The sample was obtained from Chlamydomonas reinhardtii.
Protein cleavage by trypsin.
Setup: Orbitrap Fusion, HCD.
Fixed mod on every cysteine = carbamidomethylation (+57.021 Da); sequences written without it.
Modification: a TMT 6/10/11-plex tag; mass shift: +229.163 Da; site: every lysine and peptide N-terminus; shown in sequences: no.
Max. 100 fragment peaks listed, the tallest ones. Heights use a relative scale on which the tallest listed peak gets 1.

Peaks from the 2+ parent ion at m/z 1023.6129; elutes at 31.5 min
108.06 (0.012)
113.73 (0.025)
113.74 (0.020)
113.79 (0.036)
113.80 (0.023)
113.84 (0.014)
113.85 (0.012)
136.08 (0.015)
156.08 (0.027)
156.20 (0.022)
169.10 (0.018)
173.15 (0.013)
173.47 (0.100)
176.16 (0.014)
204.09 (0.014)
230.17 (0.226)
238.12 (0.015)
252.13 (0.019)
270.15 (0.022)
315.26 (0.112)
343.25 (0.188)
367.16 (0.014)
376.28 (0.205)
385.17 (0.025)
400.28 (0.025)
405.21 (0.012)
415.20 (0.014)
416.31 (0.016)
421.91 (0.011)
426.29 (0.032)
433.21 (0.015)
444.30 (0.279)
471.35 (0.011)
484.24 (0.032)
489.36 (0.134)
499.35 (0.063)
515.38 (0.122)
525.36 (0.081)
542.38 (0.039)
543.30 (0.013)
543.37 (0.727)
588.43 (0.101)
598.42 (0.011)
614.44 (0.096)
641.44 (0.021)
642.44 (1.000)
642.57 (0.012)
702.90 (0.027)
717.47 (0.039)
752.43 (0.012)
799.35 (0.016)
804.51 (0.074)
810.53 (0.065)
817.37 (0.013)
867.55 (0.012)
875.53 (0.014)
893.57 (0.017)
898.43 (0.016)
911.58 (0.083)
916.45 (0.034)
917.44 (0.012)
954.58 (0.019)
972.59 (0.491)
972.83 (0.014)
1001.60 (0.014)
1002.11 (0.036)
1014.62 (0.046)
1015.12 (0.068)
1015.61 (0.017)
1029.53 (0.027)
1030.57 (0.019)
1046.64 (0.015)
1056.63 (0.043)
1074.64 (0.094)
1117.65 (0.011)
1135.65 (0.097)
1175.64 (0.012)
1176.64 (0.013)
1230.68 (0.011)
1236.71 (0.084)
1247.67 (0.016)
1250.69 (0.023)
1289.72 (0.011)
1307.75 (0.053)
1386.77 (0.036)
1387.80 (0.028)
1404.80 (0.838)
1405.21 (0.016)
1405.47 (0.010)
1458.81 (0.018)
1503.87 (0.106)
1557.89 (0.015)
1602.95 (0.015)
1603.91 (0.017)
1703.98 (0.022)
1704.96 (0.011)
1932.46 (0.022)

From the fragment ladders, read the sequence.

Precursor m/z 1023.6129, charge 2+, neutral mass 2045.211 Da.

Here is the y series, read from the C-terminus and starting from water plus a proton (19.018):
y1 376.28: +357.26 = K(+229.16)
y2 489.36: +113.08 = L/I
y3 588.43: +99.07 = V
y4 717.47: +129.04 = E
y5 804.51: +87.04 = S
y6 875.53: +71.02 = A
y7 972.59: +97.06 = P
y8 1135.65: +163.06 = Y
y9 1236.71: +101.06 = T
y10 1307.75: +71.04 = A
y11 1404.80: +97.05 = P
y12 1503.87: +99.07 = V
y14 1703.98: +200.11 = possibly L/I + S, or T + V
The last y ion falls 342.24 short of MH+, which corresponds to L/I with the terminal +229.16

b series, reading in from the N-terminus, initial value a proton (1.007):
b1 343.25: +342.24 = L/I with the terminal +229.16
b2 444.30: +101.05 = T
b3 543.37: +99.07 = V
b4 642.44: +99.07 = V
b6 810.53: +168.09 = possibly A + P
b7 911.58: +101.05 = T
b8 1074.64: +163.06 = Y
b ion 1458.81: +384.17 = a gap, left open
Delta (MH+ - H2O - last b): 569.40 = a gap, left open

Peptide match ITVVPATYPASEVLK; calc. mass 2045.218 Da. Note that the steps do not separate L from I.

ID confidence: 99%
Peak assignments: imm(Y) 136.08 | internal-PA 169.10 | intact tag 230.17 | internal-PAT-H2O 252.13 | internal-PAT 270.15 | a1 315.26 | b1 343.25 | y1 376.28 | internal-PASE 385.17 | a2 416.31 | b2-H2O 426.29 | internal-PATY 433.21 | b2 444.30 | y2-H2O 471.35 | internal-PASEV 484.24 | y2 489.36 | a3 515.38 | b3-H2O 525.36 | b3 543.37 | y3 588.43 | a4 614.44 | b4 642.44 | y11++ 702.90 | y4 717.47 | y12++ 752.43 | y5 804.51 | b6 810.53 | y6 875.53 | b7-H2O 893.57 | b7 911.58 | y7-H2O 954.58 | y7 972.59 | precursor-H2O++ 1014.62 | precursor-H2O++ isotope 1015.12 | a8 1046.64 | b8-H2O 1056.63 | b8 1074.64 | y8-H2O 1117.65 | y8 1135.65 | y9 1236.71 | y10-H2O 1289.72 | y10 1307.75 | y11-H2O 1386.77 | y11 1404.80 | b12 1458.81 | y12 1503.87 | y14 1703.98